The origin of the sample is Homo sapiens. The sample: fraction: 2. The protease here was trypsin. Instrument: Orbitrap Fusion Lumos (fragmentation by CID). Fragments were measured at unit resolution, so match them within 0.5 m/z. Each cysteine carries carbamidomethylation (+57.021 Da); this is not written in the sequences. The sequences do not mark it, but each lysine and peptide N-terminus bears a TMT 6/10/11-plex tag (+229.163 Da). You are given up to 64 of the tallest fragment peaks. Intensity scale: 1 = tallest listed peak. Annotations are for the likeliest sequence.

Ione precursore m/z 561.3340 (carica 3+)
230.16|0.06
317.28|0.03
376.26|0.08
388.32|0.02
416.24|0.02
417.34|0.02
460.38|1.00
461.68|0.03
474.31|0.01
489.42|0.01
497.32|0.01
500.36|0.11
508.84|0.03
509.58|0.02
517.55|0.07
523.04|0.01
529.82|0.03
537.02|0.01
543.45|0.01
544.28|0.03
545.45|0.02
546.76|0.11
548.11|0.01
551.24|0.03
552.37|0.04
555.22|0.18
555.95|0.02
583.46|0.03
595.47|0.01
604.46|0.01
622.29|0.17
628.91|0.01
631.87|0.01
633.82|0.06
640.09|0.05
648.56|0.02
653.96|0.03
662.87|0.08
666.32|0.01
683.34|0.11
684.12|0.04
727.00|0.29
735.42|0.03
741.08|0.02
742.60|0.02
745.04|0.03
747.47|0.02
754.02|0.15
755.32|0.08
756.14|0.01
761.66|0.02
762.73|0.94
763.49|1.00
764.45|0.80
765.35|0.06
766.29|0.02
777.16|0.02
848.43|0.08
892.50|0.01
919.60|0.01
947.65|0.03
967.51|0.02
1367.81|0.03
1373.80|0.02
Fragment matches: y1 +K at 376.26 | y3 2+ +KW at 460.38 | y5 2+ +MD at 583.46 | y6 2+ +T at 633.82 | y7 2+ +V at 683.34 | b1 +S at 317.28 | b2 +V at 416.24 | b3 +T at 517.55 | b5 +MD at 763.49 | b7 2+ +KW at 653.96 | b3-NH3 at 500.36
Sequence: SVTMDKWK
How sure: very strong, 99%
Mods: only the fixed ones | Chemical formula: C68[13C]12H131N14[15N]3O19S | Theoretical neutral mass: 1680.9841 Da | Intensity explained: 40% | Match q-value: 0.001 | Residues the ladder does not order: M4-D5, K6-W7